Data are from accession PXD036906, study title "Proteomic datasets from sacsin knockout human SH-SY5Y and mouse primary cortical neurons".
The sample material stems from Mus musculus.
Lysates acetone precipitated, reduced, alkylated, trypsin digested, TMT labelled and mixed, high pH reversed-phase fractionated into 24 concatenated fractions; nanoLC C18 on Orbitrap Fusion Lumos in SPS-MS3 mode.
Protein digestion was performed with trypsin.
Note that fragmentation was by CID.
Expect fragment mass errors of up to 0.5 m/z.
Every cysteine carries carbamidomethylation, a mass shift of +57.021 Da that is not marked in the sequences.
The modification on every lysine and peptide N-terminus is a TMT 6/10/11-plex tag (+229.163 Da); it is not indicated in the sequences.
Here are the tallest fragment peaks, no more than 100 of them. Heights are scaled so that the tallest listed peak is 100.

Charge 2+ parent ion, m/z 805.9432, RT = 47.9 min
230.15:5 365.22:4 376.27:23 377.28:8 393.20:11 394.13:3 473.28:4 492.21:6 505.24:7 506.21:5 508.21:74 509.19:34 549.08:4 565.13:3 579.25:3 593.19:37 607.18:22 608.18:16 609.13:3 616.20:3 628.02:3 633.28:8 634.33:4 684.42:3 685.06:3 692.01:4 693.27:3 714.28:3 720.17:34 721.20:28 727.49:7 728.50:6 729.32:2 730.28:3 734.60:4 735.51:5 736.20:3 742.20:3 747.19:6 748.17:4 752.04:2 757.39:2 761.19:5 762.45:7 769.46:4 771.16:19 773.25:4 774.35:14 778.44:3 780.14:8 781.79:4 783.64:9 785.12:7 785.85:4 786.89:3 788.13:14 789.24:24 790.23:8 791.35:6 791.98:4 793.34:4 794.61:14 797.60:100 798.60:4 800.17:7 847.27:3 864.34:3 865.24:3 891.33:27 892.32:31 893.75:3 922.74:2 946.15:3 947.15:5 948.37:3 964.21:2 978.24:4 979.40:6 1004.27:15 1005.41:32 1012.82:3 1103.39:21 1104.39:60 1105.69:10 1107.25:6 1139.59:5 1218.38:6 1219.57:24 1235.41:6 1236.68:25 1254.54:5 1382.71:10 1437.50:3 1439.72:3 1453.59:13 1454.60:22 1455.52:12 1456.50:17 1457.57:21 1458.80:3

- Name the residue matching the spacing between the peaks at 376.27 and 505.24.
  Gap: 128.97 | Match: glutamate (E) | Residue mass: 129.04

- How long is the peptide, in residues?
  Peptide length = 10 residues.

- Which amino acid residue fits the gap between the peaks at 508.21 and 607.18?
  The peaks are 98.97 apart, matching valine (V) with residue mass 99.07.

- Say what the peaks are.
  y1 376.27, y2 505.24, y3 633.28, y4 747.19, y6 891.33, y7 1004.27, y8 1103.39, b1 393.20, b2 508.21, b3 607.18, b4 720.17, b6 864.34, b7 978.24, b9 1235.41, y3-NH3 616.20, y4-NH3 730.28, b5-H2O 789.24, a1 365.22, a3 579.25, y1 M+1 377.28, b1 M+1 394.13, b2 M+1 509.19, b5-H2O M+1 790.23

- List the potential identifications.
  {"YDVLSGNQEK": 0.99}

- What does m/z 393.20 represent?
  m/z: 393.20 | Ion: b1 | Description: the first residue (Y), charge 1+

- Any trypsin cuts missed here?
  No missed sites.

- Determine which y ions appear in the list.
  y1, y2, y3, y4, y6, y7 and y8.

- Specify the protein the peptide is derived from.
  Synaptic vesicle 2-related protein (Svop, Q8BFT9), residues 264 to 273.